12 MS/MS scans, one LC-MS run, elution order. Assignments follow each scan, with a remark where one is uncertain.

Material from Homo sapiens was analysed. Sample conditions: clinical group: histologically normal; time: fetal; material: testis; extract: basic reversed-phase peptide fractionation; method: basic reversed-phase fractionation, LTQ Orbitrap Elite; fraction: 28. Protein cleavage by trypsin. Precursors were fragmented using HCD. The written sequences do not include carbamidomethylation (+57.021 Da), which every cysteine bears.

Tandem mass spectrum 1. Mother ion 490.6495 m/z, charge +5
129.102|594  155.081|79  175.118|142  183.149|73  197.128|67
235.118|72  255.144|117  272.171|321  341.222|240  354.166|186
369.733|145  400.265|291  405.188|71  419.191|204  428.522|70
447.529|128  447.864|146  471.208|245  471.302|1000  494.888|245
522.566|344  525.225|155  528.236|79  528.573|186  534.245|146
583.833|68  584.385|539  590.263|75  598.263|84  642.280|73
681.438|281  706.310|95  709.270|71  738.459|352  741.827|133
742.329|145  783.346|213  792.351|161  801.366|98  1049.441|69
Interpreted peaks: {"175.118": "y1 +R", "272.171": "y2 +P", "400.265": "y3 +K", "471.302": "y4 +A", "584.385": "y5 +L", "681.438": "y6 +P", "341.222": "y6++", "738.459": "y7 +G", "369.733": "y7++", "583.833": "y12++", "598.263": "b5", "1049.441": "b9", "525.225": "b9++", "642.280": "b11++ +PH", "428.522": "b11+++", "447.529": "b12+++ +G", "706.310": "b13++ +A", "471.208": "b13+++", "741.827": "b14++ +A", "494.888": "b14+++", "528.573": "b15+++ +T", "590.263": "b17+++ +QG", "255.144": "y2-NH3", "783.346": "b15-H2O++", "155.081": "internal GP", "235.118": "internal PH", "709.270": "internal PCHGQE", "447.864": "b12+++ M+1", "742.329": "b14++ M+1"}
Peptide call: [Gln->pyro-Glu]-QTKPCHGQEPHGAATQGPLAKPR
P(correct): 99%
Next best: none close
Modified residues: cyclisation to pyroglutamate on the N-terminus
Backbone bonds with an ion: 14 of 22
Observed mass: 2448.211 Da

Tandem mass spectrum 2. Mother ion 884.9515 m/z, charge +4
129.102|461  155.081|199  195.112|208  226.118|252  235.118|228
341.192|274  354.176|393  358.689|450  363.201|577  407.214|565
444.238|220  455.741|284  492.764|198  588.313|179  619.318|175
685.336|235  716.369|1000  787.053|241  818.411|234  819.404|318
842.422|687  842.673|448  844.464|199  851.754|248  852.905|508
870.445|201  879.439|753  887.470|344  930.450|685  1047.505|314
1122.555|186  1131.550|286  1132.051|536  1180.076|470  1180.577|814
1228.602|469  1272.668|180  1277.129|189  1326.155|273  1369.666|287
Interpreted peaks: {"341.192": "y3 +HGK", "879.439": "y8", "1369.666": "y12", "685.336": "y12++", "930.450": "y16++", "1047.505": "y18++ +PH", "1131.550": "y20++ +PA", "1180.076": "y21++ +P", "787.053": "y21+++", "1228.602": "y22++ +P", "819.404": "y22+++", "1277.129": "y23++ +P", "851.754": "y23+++", "1122.555": "y31+++", "887.470": "b8", "444.238": "b8++", "492.764": "b9++ +P", "129.102": "y1-H2O", "870.445": "b8-NH3", "195.112": "internal PP", "226.118": "internal PQ", "235.118": "internal PH", "354.176": "internal PQQ", "363.201": "internal PPPA", "588.313": "internal PPPAPQ", "619.318": "internal PPAPQQ", "1132.051": "y20++ M+1", "1180.577": "y21++ M+1"}
Peptide call: [Carbamyl]-KPPPAPQQPPPPPAPHPQQHPQQHPQNQAHGK
P(correct): 90%
Next best: none close
Modified residues: carbamylation on the N-terminus
Backbone bonds with an ion: 11 of 31
Observed mass: 3535.777 Da

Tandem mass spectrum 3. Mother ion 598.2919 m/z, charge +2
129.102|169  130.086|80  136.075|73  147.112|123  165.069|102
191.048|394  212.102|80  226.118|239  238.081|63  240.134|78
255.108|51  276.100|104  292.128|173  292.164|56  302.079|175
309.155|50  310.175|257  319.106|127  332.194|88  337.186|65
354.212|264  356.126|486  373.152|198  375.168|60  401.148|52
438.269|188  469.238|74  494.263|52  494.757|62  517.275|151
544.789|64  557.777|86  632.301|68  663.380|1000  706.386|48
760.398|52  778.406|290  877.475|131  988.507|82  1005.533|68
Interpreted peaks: {"147.112": "y1 +K", "310.175": "y2 +Y", "438.269": "y3 +K", "663.380": "y5 +PQ", "332.194": "y5++", "778.406": "y6 +D", "877.475": "y7 +V", "1005.533": "y8 +Q", "191.048": "b1 +[Carbamyl]-M[Oxidation]", "319.106": "b2 +Q", "129.102": "y1-H2O", "130.086": "y1-NH3", "292.164": "y2-H2O", "760.398": "y6-H2O", "988.507": "y8-NH3", "494.263": "y8-H2O++", "494.757": "y8-NH3++", "255.108": "b2-CH4SO", "302.079": "b2-NH3", "401.148": "b3-NH3", "226.118": "internal PQ", "354.212": "internal PQK", "469.238": "internal DPQK", "517.275": "internal PQKY", "136.075": "Imm-Y"}
Peptide call: [Carbamyl]-M[Oxidation]QVDPQKYK
P(correct): 99%
Next best: none close
Modified residues: carbamylation on the N-terminus and oxidation on M1
Backbone bonds with an ion: 7 of 8
Observed mass: 1194.569 Da

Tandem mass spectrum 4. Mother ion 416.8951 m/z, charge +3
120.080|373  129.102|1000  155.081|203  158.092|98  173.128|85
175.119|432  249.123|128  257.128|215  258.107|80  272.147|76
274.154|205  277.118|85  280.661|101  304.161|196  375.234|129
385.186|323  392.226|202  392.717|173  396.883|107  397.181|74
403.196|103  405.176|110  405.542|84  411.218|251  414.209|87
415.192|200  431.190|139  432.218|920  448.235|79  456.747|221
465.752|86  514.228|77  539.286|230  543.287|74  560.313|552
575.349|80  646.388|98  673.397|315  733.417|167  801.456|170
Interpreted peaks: {"175.119": "y1 +R", "304.161": "y2 +E", "432.218": "y3 +Q", "560.313": "y4 +K", "280.661": "y4++", "673.397": "y5 +L", "801.456": "y6 +Q", "465.752": "y7++ +E", "539.286": "y8++ +F", "158.092": "y1-NH3", "414.209": "y3-H2O", "415.192": "y3-NH3", "543.287": "y4-NH3", "272.147": "y4-NH3++", "392.226": "y6-H2O++", "392.717": "y6-NH3++", "456.747": "y7-H2O++", "431.190": "b3-NH3", "411.218": "parent-NH3+++", "249.123": "internal FE-CO", "258.107": "internal EQ", "277.118": "internal FE", "405.176": "internal FEQ", "120.080": "Imm-F"}
Peptide call: [Carbamyl]-KFEQLKQER
P(correct): 99%
Next best: none close
Modified residues: carbamylation on the N-terminus
Backbone bonds with an ion: 8 of 8
Observed mass: 1247.663 Da

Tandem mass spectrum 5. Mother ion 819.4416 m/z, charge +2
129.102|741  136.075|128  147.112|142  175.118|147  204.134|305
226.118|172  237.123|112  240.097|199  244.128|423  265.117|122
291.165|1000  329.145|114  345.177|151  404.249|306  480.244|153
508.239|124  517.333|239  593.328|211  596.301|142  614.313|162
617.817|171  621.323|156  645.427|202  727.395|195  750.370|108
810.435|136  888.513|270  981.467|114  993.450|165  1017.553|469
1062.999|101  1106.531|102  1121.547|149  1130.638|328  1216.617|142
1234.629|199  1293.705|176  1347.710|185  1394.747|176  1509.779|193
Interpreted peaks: {"147.112": "y1 +K", "204.134": "y2 +G", "291.165": "y3 +S", "404.249": "y4 +I", "517.333": "y5 +L", "645.427": "y6 +K", "888.513": "y8 +NE", "1017.553": "y9 +E", "1130.638": "y10 +I", "1293.705": "y11 +Y", "1394.747": "y12 +T", "1509.779": "y13 +D", "244.128": "b2 +KD", "345.177": "b3 +T", "508.239": "b4 +Y", "621.323": "b5 +I", "750.370": "b6 +E", "993.450": "b8 +NE", "1121.547": "b9 +K", "1234.629": "b10 +L", "617.817": "b10++", "1347.710": "b11 +I", "129.102": "y1-H2O", "226.118": "b2-H2O", "1216.617": "b10-H2O", "480.244": "a4", "593.328": "a5", "810.435": "parent-H2O++", "237.123": "internal TY-CO", "265.117": "internal TY", "136.075": "Imm-Y"}
Peptide call: KDTYIENEKLISGK
P(correct): 99%
Next best: none close
Modified residues: none
Backbone bonds with an ion: 12 of 13
Observed mass: 1636.869 Da

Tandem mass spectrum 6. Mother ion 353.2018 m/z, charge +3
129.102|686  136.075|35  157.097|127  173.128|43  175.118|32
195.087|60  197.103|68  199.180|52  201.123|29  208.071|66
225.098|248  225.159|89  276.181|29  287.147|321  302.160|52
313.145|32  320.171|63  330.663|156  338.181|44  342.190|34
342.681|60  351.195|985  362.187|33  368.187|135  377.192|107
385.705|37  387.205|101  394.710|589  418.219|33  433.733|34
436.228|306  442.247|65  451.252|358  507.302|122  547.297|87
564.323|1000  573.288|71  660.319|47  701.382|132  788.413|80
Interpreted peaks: {"507.302": "y4", "564.323": "y5 +G", "701.382": "y6 +H", "351.195": "y6++", "788.413": "y7 +S", "394.710": "y7++", "451.252": "y8++ +L", "157.097": "b1 +[Carbamyl]-I", "547.297": "y5-NH3", "342.681": "y6-NH3++", "385.705": "y7-H2O++", "442.247": "y8-H2O++", "129.102": "a1", "173.128": "internal LS-CO", "195.087": "internal HG", "197.103": "internal SH-CO", "201.123": "internal LS", "225.098": "internal SH", "320.171": "internal LSH-H2O", "338.181": "internal LSH", "418.219": "internal GGFR"}
Peptide call: [Carbamyl]-ILSHGGFRK
P(correct): 99%
Next best: none close
Modified residues: carbamylation on the N-terminus
Backbone bonds with an ion: 5 of 8
Observed mass: 1056.584 Da

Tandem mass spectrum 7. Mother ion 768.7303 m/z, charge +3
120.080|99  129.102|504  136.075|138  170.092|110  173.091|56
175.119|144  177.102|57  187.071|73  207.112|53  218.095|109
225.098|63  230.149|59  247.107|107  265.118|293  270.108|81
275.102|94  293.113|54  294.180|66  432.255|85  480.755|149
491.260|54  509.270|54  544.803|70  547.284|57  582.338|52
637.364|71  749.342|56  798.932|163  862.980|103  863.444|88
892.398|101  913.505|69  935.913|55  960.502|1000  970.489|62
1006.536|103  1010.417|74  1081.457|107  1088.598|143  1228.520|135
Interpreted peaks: {"175.119": "y1 +R", "582.338": "y4 +LFF", "863.444": "y7 +SGH", "960.502": "y8 +P", "480.755": "y8++", "1088.598": "y9 +K", "544.803": "y9++", "798.932": "y15++", "862.980": "y16++ +K", "913.505": "y17++ +T", "1006.536": "y19++ +GE", "293.113": "b2 +EY", "275.102": "b2-H2O", "265.118": "a2", "187.071": "internal GE", "230.149": "internal TK", "120.080": "Imm-F", "136.075": "Imm-Y"}
Peptide call: EYGETKGPGPTVKPSGHLFFR
P(correct): 90%
Next best: none close
Modified residues: none
Backbone bonds with an ion: 9 of 20
Observed mass: 2303.169 Da

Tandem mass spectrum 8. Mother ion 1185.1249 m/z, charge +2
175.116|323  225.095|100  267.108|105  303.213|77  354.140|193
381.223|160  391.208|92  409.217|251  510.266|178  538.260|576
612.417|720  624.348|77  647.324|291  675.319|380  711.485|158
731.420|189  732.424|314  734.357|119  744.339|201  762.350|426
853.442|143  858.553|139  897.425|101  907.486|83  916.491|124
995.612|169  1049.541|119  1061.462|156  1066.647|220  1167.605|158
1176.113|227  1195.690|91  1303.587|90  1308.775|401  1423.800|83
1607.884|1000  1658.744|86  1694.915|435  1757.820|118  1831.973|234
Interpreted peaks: {"175.116": "y1 +R", "303.213": "y2 +K", "612.417": "y5 +PLV", "711.485": "y6 +V", "858.553": "y7 +F", "995.612": "y8 +H", "1066.647": "y9 +A", "1195.690": "y10 +E", "1308.775": "y11 +L", "1423.800": "y12 +D", "1607.884": "y14 +PS", "1694.915": "y15 +S", "1831.973": "y16 +H", "916.491": "y16++", "1049.541": "y18++ +HE", "409.217": "b4", "538.260": "b5 +E", "675.319": "b6 +H", "762.350": "b7 +S", "1061.462": "b10 +PSD", "1303.587": "b12 +LE", "1658.744": "b15 +AHF", "1757.820": "b16 +V", "907.486": "y16-H2O++", "391.208": "b4-H2O", "744.339": "b7-H2O", "381.223": "a4", "510.266": "a5", "647.324": "a6", "734.357": "a7", "1176.113": "parent-H2O++", "225.095": "internal SH", "267.108": "internal HE", "354.140": "internal SHE"}
Peptide call: AISHEHSPSDLEAHFVPLVKR
P(correct): 99%
Next best: none close
Modified residues: none
Backbone bonds with an ion: 15 of 20
Observed mass: 2368.235 Da

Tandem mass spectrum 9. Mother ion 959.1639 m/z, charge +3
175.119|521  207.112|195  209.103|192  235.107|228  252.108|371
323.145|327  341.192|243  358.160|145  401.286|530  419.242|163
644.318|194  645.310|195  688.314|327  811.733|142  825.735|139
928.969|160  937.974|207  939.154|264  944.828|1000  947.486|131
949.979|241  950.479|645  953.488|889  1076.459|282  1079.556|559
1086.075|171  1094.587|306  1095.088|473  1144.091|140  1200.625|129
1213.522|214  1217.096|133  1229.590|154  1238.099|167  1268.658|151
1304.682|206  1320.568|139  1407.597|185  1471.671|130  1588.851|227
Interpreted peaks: {"175.119": "y1 +R", "401.286": "y3 +II", "1079.556": "y9", "1588.851": "y13", "1094.587": "y18++", "252.108": "b2 +[Carbamyl]-AH", "323.145": "b3 +A", "688.314": "b6 +HLD", "644.318": "b11++", "947.486": "b16++", "1238.099": "b21++", "1086.075": "y18-NH3++", "1268.658": "y21-NH3++", "1229.590": "b21-NH3++", "953.488": "parent-NH3+++", "209.103": "internal HA", "1095.088": "y18++ M+1"}
Peptide call: [Carbamyl]-AHAHLDTGRREPWLLPSQHNDIIR
P(correct): 90%
Next best: none close
Modified residues: carbamylation on the N-terminus
Backbone bonds with an ion: 8 of 23
Observed mass: 2874.470 Da

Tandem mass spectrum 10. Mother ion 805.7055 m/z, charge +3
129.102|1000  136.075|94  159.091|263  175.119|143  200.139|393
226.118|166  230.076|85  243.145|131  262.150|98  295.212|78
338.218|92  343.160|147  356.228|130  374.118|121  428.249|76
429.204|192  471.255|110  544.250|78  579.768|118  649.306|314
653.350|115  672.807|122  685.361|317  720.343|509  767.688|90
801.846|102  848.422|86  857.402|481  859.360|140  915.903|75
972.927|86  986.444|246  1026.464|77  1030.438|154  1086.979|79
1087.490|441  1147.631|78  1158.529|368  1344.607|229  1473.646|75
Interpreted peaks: {"175.119": "y1 +R", "262.150": "y2 +S", "649.306": "y5 +CQV", "720.343": "y6 +A", "857.402": "y7 +H", "429.204": "y7++", "986.444": "y8 +E", "1087.490": "y9 +T", "544.250": "y9++", "1158.529": "y10 +A", "579.768": "y10++", "1344.607": "y11 +W", "672.807": "y11++", "1473.646": "y12 +E", "801.846": "y13++ +E", "859.360": "y14++ +D", "915.903": "y15++ +L", "972.927": "y16++ +N", "1030.438": "y17++ +D", "1086.979": "y18++ +L", "767.688": "y19+++ +K", "243.145": "b2 +[Carbamyl]-AK", "356.228": "b3 +L", "471.255": "b4 +D", "226.118": "b2-NH3", "338.218": "b3-H2O", "230.076": "internal DN", "343.160": "internal LDN", "374.118": "internal DEE", "159.091": "Imm-W"}
Peptide call: [Carbamyl]-AKLDNLDEEWATEHACQVSR
P(correct): 99%
Next best: none close
Modified residues: carbamylation on the N-terminus
Backbone bonds with an ion: 17 of 19
Observed mass: 2414.095 Da

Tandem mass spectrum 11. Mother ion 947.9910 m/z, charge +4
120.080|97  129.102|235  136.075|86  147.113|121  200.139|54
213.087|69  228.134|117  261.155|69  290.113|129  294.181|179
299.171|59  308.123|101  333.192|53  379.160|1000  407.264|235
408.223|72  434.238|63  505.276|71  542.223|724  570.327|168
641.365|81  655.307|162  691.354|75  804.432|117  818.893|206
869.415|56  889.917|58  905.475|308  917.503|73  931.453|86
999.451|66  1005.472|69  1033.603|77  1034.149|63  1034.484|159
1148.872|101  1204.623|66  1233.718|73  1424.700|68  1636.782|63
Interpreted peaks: {"147.113": "y1 +K", "261.155": "y2 +N", "408.223": "y3 +F", "1033.603": "y9", "1233.718": "y11 +SL", "917.503": "y17++", "228.134": "b2 +[Carbamyl]-AL", "299.171": "b3 +A", "129.102": "y1-H2O", "1424.700": "b13-NH3", "200.139": "a2", "120.080": "Imm-F"}
Peptide call: [Carbamyl]-ALAKDQTNEGKELAEQGEPDSSTLSLAEKLALFNK
P(correct): 60%
Next best: other 40%
Observed mass: 3787.935 Da

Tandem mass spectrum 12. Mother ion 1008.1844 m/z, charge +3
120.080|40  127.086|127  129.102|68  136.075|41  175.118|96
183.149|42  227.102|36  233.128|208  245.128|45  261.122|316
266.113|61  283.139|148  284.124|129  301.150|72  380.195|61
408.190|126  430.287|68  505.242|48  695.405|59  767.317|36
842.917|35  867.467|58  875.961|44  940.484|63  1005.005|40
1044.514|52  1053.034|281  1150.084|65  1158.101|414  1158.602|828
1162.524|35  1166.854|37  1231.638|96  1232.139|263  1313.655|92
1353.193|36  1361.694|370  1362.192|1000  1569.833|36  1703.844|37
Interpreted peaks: {"175.118": "y1 +R", "430.287": "y3 +RV", "1053.034": "y17++", "1158.101": "y19++ +PI", "1231.638": "y20++ +F", "1361.694": "y22++ +PY", "301.150": "b2 +[Carbamyl]-EK", "867.467": "y7-NH3", "1569.833": "y13-NH3", "1044.514": "y17-NH3++", "1353.193": "y22-NH3++", "283.139": "b2-H2O", "284.124": "b2-NH3", "380.195": "b3-H2O", "408.190": "internal PYF", "505.242": "internal PYFP", "767.317": "internal PEEYTF", "120.080": "Imm-F", "136.075": "Imm-Y", "1158.602": "y19++ M+1", "1232.139": "y20++ M+1", "1362.192": "y22++ M+1"}
Peptide call: [Carbamyl]-EKPYFPIPEEYTFIQNVPLEDRVR
P(correct): 90%
Next best: none close
Modified residues: carbamylation on the N-terminus
Backbone bonds with an ion: 6 of 23
Observed mass: 3021.531 Da